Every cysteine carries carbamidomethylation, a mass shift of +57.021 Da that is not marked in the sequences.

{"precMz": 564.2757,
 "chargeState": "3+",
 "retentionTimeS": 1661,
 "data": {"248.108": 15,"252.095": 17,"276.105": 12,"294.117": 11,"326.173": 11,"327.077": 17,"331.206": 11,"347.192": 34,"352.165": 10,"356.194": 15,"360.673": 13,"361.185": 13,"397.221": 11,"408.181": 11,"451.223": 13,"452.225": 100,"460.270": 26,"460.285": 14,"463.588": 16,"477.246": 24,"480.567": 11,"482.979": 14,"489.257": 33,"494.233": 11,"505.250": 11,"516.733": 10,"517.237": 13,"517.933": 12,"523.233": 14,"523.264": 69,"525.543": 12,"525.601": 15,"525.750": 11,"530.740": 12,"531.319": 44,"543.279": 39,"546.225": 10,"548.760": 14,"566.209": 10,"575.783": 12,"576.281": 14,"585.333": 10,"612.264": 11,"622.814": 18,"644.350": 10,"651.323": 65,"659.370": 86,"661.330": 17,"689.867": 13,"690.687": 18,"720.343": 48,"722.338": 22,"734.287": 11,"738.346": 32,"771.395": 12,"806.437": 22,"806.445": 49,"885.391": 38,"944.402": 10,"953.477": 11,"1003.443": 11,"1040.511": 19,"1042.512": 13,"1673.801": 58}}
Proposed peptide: SHAGVAQSM(ox)FQALAEK
Estimated probability: 99%
Other contenders: none
Modifications: oxidation on M9
Explained intensity: 52%
Precursor neutral mass: 1689.805 Da
Residues whose order the peaks leave open: S1-V5, A14-K16
Ions assigned:
- 452.225: b5
- 659.370: y6
- 523.264: b6
- 651.323: b7
- 720.343: b8-H2O
- 531.319: y5
- 885.391: b9
- 347.192: y3
- 738.346: b8
- 460.270: y4
- 477.246: y8^2
- 806.437: y7
- 1040.511: y9
- 661.330: y12-NH3^2
- 356.194: int. GVAQ
- 576.281: y10-NH3^2
- 360.673: b8-H2O^2
- 517.237: b10^2 13C
- 575.783: y10-H2O^2
- 953.477: y8
- 505.250: b6-H2O
- 516.733: b10^2

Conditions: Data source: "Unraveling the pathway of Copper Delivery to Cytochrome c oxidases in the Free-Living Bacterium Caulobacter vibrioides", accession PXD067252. The sample derives from Caulobacter vibrioides NA1000. The sample: strain: NA1000; material: whole cells. Digestion: trypsin. Source instrument: timsTOF Pro.